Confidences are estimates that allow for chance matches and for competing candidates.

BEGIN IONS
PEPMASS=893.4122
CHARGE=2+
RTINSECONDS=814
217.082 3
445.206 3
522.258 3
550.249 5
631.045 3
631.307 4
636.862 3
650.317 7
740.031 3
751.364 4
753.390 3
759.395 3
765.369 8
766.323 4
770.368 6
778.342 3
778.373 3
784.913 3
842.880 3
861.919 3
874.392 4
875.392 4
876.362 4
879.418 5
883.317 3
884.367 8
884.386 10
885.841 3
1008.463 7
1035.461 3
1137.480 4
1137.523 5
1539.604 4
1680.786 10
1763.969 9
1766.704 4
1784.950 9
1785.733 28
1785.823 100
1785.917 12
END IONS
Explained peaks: 650.317 is y5, 751.364 is y6, 879.418 is y7, 1008.463 is y8, 550.249 is b5, 1035.461 is b9, 445.206 is b4-H2O, 631.307 is b6-H2O, 522.258 is a5, 1785.823 is precursor
Likeliest peptide: FVSESVEEQTEQVM[Oxidation]K [0.90]
Modifications: oxidation on M14
Elemental formula: C75H120N18O30S
Calculated monoisotopic mass: 1784.8138 Da
Precursor error: -2.2 ppm
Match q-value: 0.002
Protein: Os07g0516200 protein (P0048D08.132, Q69QT6)
Residues: 97-111
Taxon: Oryza sativa
Observed mass: 1784.810 Da

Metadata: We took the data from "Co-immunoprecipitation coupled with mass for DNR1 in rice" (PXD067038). The sample derives from Oryza sativa. Sample details: strain: Zhonghua 11; genotype: pAct::DNR1-Flag transgenic; treatment: anti-Flag co-immunoprecipitation of DNR1-Flag; extract: anti-Flag immunoprecipitate, gel band. The digesting enzyme was trypsin. Instrument: autoflex; fragmentation: CID.